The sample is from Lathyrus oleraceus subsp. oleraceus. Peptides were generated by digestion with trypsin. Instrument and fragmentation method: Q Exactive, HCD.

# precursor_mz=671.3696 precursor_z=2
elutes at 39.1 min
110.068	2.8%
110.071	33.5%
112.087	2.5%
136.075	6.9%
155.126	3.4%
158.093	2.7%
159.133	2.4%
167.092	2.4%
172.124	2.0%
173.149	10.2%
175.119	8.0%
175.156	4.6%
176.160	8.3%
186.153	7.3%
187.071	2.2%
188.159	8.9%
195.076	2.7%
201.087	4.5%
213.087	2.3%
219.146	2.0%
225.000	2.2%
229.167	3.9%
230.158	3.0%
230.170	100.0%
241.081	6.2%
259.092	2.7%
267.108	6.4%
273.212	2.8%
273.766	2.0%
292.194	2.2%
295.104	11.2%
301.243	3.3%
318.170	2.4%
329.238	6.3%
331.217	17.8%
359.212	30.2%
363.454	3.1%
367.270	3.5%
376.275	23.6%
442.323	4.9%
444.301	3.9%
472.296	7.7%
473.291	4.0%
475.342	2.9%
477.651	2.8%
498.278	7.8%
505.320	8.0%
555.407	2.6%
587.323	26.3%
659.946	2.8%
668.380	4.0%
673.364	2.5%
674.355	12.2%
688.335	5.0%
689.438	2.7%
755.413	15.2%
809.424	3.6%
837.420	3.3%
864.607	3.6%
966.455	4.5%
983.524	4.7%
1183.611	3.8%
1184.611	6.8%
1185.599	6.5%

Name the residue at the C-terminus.
Lysine, symbol K.

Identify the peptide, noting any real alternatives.
1) [+229.1629]-ELDSYEK[+229.1629] (near certain)

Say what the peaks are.
136.075 = imm(Y), 230.170 = whole tag, 331.217 = a1, 359.212 = b1, 376.275 = y1, 444.301 = a2, 472.296 = b2, 505.320 = y2, 587.323 = b3, 668.380 = y3, 674.355 = b4, 755.413 = y4, 809.424 = a5, 837.420 = b5, 966.455 = b6, 983.524 = y6

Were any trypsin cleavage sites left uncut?
No, none.

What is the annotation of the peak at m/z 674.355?
The peak at m/z 674.355 is the ion b4, which here means the first 4 residues (ELDS), charge 1+.

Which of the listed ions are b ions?
b1, b2, b3, b4, b5 and b6.

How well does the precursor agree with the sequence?
Theoretical m/z 671.3687; mass error +1.3 ppm.